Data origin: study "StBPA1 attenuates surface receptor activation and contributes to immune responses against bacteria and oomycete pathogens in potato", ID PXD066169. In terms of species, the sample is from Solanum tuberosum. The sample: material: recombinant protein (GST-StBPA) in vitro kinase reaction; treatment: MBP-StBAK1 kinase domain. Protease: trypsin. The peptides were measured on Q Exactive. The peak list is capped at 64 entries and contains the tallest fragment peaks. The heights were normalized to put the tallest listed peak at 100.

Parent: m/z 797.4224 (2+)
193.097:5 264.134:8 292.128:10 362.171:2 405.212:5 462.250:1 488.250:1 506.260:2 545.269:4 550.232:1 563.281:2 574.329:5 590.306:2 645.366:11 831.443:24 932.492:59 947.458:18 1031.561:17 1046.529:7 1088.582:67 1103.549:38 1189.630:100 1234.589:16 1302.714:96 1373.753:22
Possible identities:
* [Carbamidomethyl]-YALTGVTWAAGALSR (0.85)
Formula: C72H112N20O21; Calculated monoisotopic mass: 1592.8311 Da; Mass error: -0.5 ppm; Measured neutral mass: 1592.830 Da; Order not shown by the fragments: A10-R15
Assignments: 1189.630 (y12), 1302.714 (y13), 1088.582 (y11), 932.492 (y9), 831.443 (y8), 1373.753 (y14), 1031.561 (y10), 645.366 (y7), 292.128 (b2), 264.134 (a2), 574.329 (y6), 193.097 (a1), 405.212 (b3), 545.269 (b5-H2O), 506.260 (b4), 563.281 (b5), 488.250 (b4-H2O)